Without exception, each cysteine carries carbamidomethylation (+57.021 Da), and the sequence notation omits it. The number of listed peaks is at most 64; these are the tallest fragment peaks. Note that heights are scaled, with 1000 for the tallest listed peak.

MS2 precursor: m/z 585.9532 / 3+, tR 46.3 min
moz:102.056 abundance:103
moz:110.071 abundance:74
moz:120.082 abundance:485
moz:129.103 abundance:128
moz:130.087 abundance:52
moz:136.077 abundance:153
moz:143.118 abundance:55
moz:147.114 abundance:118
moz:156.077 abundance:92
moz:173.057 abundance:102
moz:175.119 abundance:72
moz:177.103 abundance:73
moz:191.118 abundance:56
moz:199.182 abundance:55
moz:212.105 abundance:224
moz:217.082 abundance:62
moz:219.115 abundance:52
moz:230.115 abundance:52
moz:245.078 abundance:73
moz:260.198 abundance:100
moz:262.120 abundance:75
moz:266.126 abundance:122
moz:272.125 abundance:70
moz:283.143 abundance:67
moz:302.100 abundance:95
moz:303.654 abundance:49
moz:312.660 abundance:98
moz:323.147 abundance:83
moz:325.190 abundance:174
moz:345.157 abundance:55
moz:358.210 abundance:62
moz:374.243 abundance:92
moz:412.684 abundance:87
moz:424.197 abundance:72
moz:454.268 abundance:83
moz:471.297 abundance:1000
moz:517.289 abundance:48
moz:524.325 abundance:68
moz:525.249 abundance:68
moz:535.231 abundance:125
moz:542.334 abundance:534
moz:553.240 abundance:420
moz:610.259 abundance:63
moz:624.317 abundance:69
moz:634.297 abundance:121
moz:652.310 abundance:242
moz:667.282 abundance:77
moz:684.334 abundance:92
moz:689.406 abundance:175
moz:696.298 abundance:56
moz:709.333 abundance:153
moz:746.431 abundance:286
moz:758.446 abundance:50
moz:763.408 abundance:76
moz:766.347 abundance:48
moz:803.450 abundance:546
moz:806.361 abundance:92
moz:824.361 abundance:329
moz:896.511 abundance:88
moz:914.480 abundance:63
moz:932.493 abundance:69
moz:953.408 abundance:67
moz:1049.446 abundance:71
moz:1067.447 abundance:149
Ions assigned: 147.114 y1 +K; 260.198 y2 +L; 374.243 y3 +N; 471.297 y4 +P; 542.334 y5 +A; 689.406 y6 +F; 746.431 y7 +G; 803.450 y8 +G; 932.493 y9 +E; 266.126 b3 +AGH; 323.147 b4 +G; 424.197 b5 +T; 553.240 b6 +Q[Deamidated]; 652.310 b7 +V; 709.333 b8 +G; 824.361 b9 +D; 412.684 b9 2+; 953.408 b10 +E; 1067.447 b12 +GG; 129.103 y1-H2O; 130.087 y1-NH3; 454.268 y4-NH3; 914.480 y9-H2O; 535.231 b6-H2O; 634.297 b7-H2O; 1049.446 b12-H2O; 525.249 a6; 624.317 a7; 173.057 internal-GD; 191.118 internal-FA-CO; 212.105 internal-PN; 217.082 internal-DE-CO; 219.115 internal-FA; 245.078 internal-DE; 262.120 internal-GGF; 272.125 internal-VGD; 283.143 internal-APN; 302.100 internal-GDE; 325.190 internal-PNL; 102.056 Imm-E; 110.071 Imm-H; 120.082 Imm-F
Leading candidate: AGHGTQ[Deamidated]VGDEGGFAPNLK 99%
Mods: deamidation on Q6; Elemental formula: C75H114N22O27; Calculated mass: 1754.8224 Da; Precursor mass error: +8.8 ppm; Intensity explained: 82%; Bond coverage: 15 of 17; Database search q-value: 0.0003; Precursor neutral mass: 1754.838 Da; Residues whose order the peaks leave open: A1-H3

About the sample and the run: The digest was prepared with trypsin. Spectra were acquired by HCD fragmentation; the instrument was Orbitrap Fusion Lumos.